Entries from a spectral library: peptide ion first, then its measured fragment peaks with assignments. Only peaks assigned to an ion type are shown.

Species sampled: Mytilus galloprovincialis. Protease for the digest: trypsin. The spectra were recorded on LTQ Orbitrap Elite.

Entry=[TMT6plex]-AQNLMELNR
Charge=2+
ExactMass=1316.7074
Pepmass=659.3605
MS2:
101.070 <6%> <Q immonium>
102.054 <4%> <E immonium>
104.052 <7%> <M immonium>
112.086 <5%> <R-NH3 immonium>
158.092 <11%> <y1-NH3>
175.118 <42%> <y1>
230.170 <100%> <tag ion>
272.134 <23%> <y2-NH3>
273.212 <27%> <a1>
289.161 <8%> <y2>
301.207 <27%> <b1>
356.192 <10%> <internal QNL>
374.173 <8%> <internal LME>
385.218 <7%> <y3-NH3>
401.269 <6%> <a2>
402.245 <20%> <y3>
429.265 <27%> <b2>
488.215 <3%> <internal NLME>
515.312 <11%> <a3>
526.281 <3%> <b3-NH3>
531.286 <7%> <y4>
543.307 <67%> <b3>
628.396 <24%> <a4>
645.303 <3%> <y5-NH3>
656.391 <52%> <b4>
662.327 <12%> <y5>
759.435 <5%> <a5>
775.413 <8%> <y6>
787.432 <28%> <b5>
872.428 <7%> <y7-NH3>
888.476 <7%> <a6>
889.456 <11%> <y7>
899.438 <2%> <b6-NH3>
916.474 <25%> <b6>
1000.476 <4%> <y8-NH3>
1017.509 <10%> <y8>
1317.714 <17%> <precursor>
Estimated confidence: 0.99

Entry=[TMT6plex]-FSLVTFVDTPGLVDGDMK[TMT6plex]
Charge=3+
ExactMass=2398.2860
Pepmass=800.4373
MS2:
120.081 <56%> <F immonium>
230.170 <47%> <tag ion>
268.166 <13%> <internal PGL>
376.276 <15%> <y1>
377.238 <9%> <b1>
464.271 <50%> <b2>
507.316 <37%> <y2>
549.359 <17%> <a3>
577.356 <65%> <b3>
676.421 <57%> <b4>
679.362 <36%> <y4>
759.460 <41%> <b5-H2O>
777.471 <100%> <b5>
794.391 <54%> <y5>
893.458 <27%> <y6>
924.533 <28%> <b6>
Estimated confidence: 0.99

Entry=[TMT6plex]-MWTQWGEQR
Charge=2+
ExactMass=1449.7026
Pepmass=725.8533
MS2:
101.070 <6%> <Q immonium>
112.086 <4%> <R-NH3 immonium>
158.091 <7%> <y1-NH3>
175.118 <33%> <y1>
230.169 <100%> <tag ion>
286.149 <18%> <y2-NH3>
303.175 <26%> <y2>
333.213 <20%> <a1>
361.208 <32%> <b1>
373.148 <4%> <internal WGE>
416.191 <4%> <internal WTQ>
472.211 <3%> <y4-NH3>
489.238 <6%> <y4>
519.292 <10%> <a2>
547.286 <20%> <b2>
620.339 <5%> <a3>
630.323 <5%> <b3-H2O>
648.332 <16%> <b3>
658.289 <4%> <y5-NH3>
675.316 <6%> <y5>
748.397 <6%> <a4>
758.378 <3%> <b4-H2O>
776.391 <23%> <b4>
786.348 <6%> <y6-NH3>
803.373 <6%> <y6>
904.420 <9%> <y7>
1090.498 <17%> <y8>
Estimated confidence: 0.99